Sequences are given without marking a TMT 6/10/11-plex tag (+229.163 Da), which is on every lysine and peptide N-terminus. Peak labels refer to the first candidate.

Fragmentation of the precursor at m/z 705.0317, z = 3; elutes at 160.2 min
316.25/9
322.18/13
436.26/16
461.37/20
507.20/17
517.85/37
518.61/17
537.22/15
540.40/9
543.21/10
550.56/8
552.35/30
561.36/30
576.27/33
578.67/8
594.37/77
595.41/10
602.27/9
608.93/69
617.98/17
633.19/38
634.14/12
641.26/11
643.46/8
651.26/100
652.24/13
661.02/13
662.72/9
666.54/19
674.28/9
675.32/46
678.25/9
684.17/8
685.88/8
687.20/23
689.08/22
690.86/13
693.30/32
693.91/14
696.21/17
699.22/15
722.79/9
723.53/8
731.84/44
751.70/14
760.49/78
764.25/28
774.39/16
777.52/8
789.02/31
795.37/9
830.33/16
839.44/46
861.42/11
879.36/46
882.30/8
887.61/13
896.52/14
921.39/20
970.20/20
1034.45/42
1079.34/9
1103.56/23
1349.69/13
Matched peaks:
322.18 → y2 +FR
436.26 → y3 +N
537.22 → y4 +T
594.37 → y5 +G
651.26 → y6 +G
764.25 → y7 +L
879.36 → y8 +D
540.40 → y10++ +SL
602.27 → b4
774.39 → b6 +GD
921.39 → b7 +F
461.37 → b7++
1034.45 → b8 +L
517.85 → b8++
561.36 → b9++ +S
617.98 → b10++ +L
1349.69 → b11 +D
675.32 → b11++
731.84 → b12++ +L
760.49 → b13++ +G
789.02 → b14++ +G
839.44 → b15++ +T
896.52 → b16++ +N
970.20 → b17++ +F
576.27 → y5-H2O
641.26 → b5-H2O
552.35 → b9-H2O++
608.93 → b10-H2O++
722.79 → b12-H2O++
830.33 → b15-H2O++
887.61 → b16-H2O++
861.42 → y16-H2O++ or y8-H2O
699.22 → precursor-H2O+++
595.41 → y5 isotope
652.24 → y6 isotope
Peptide: GSEVGDFLSLDLGGTNFR (0.99)
Chemical formula: C90[13C]4H146N23[15N]O31 | Error: +2.0 ppm | Bonds covered: 13 of 17 | Source protein: Hexokinase-4 (Gck, P52792) | Residues: 68-85 | Organism: Mus musculus | Measured neutral mass: 2112.073 Da

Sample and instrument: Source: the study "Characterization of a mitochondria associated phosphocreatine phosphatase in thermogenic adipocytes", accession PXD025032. The specimen is from Mus musculus. Peptides were produced with trypsin as the protease. Precursors were fragmented using CID; instrument: Orbitrap Fusion Lumos. Fragment m/z values are accurate only to about 0.5.